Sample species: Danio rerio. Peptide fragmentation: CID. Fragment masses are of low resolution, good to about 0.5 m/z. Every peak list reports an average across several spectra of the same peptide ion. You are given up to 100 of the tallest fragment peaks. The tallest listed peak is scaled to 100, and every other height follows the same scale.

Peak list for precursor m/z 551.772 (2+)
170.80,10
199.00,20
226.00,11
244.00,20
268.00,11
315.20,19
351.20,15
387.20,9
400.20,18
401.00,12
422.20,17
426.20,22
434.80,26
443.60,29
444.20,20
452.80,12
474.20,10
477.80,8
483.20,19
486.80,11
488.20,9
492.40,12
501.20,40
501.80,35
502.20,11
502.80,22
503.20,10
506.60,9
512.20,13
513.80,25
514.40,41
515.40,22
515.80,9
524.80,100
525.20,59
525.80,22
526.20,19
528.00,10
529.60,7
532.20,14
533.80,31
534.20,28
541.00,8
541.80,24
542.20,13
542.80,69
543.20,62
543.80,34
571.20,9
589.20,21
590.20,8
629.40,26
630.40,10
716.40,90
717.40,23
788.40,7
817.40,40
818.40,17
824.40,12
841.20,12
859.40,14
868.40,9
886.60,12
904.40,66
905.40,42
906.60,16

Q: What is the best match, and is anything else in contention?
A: TPSTSDAQAPK
Assignment confidence: high, 99%

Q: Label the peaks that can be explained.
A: y7 716.40, parent-H2O(2+) 542.80, y9 904.40, y9+i 905.40, y5 514.40, y8 817.40, y10(2+) 501.20, y6 629.40, y7+i 717.40, b6 589.20, b2 199.00, y2 244.00, y3 315.20, y8+i 818.40, b9 859.40, y9(2+) 452.80, b3-H2O 268.00, b5 474.20, y6+i 630.40, b4 387.20, b6-H2O 571.20, b6+i 590.20, b8 788.40

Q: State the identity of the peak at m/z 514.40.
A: At m/z 514.40 the ion is y5, which denotes the last 5 residues (AQAPK), charge 1+.

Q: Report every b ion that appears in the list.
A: b2, b4, b5, b6, b8 and b9.

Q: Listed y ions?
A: y2, y3, y5, y6, y7, y8, y9 and y10.

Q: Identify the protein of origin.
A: MICOS complex subunit mic25a (chchd6a, Q63ZW2), residues 60 to 70.